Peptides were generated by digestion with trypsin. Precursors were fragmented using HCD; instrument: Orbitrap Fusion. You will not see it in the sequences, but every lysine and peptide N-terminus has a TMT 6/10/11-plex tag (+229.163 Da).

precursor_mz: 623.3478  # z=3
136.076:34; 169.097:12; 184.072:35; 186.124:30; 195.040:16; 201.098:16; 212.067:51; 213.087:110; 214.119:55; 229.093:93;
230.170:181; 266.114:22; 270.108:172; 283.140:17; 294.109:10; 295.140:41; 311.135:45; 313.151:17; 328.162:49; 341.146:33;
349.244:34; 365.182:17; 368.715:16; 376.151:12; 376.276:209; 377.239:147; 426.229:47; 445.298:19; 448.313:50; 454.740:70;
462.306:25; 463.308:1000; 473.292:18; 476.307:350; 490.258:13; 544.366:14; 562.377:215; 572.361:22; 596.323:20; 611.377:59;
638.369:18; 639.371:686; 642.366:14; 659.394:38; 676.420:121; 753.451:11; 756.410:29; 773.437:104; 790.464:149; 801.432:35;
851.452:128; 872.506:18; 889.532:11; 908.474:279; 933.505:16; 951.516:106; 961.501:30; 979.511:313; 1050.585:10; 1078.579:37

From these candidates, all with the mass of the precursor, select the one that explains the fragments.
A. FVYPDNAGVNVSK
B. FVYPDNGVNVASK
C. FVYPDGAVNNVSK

Answer: C
The number of matched b and y ions is 8 for A, 6 for B and 13 for C.

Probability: 99%
Peak labels: 463.31 = y(2) | 639.37 = b(3) | 476.31 = b(2) | 979.51 = b(7) | 908.47 = b(6) | 562.38 = y(3) | 376.28 = y(1) | 230.17 = intact tag | 270.11 = internal PDG | 790.46 = y(5) | 377.24 = b(1) | 851.45 = b(5) | 676.42 = y(4) | 213.09 = internal PD | 951.52 = a(7) | 773.44 = y(5)-17 | 229.09 = internal NN | 611.38 = a(3) | 214.12 = internal VN | 448.31 = a(2) | 328.16 = internal VNN | 659.39 = y(4)-17 | 1078.58 = b(8) | 136.08 = imm Y | 349.24 = a(1) | 341.15 = internal PDGA | 961.50 = b(7)-18 | 186.12 = internal VN-28 | 445.30 = y(2)-18 | 872.51 = y(6)-17 | 201.10 = internal NN-28 | 544.37 = y(3)-18 | 376.15 = internal YPD | 889.53 = y(6) | 1050.59 = a(8)